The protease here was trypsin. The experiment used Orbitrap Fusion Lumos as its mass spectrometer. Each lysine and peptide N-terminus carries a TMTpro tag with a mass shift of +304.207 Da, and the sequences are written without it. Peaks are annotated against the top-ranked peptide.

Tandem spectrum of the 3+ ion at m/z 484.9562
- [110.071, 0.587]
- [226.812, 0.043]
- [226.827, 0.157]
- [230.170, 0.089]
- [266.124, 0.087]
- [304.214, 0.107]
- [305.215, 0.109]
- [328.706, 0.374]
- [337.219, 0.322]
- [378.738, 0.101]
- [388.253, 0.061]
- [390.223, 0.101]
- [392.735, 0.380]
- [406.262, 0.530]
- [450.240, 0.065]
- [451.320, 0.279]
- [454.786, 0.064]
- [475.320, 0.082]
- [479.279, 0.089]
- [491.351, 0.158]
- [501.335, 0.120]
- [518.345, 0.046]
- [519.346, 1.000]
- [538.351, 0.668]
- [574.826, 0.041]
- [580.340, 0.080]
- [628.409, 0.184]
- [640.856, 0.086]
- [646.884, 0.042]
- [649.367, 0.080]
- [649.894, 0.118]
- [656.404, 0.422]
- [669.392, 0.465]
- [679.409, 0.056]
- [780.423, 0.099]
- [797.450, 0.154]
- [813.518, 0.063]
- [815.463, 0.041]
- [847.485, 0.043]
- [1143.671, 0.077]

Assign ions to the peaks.
110.07 imm H; 266.12 int. HQ; 305.22 tag ion; 328.71 b3^2; 390.22 y4-H2O^2; 392.74 b4^2; 406.26 b1; 451.32 y1; 479.28 prec-NH3^3; 491.35 a2; 501.34 b2-H2O; 519.35 b2; 538.35 y2; 628.41 a3; 656.40 b3; 669.39 y3; 780.42 y4-NH3; 797.45 y4

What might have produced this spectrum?
TIHQMSK
Est. probability: 0.99
Runners-up: none in contention

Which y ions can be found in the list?
y1, y2, y3 and y4.

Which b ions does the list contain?
b1, b2, b3 and b4.

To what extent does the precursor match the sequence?
Expected m/z 484.9545; deviation +3.6 ppm.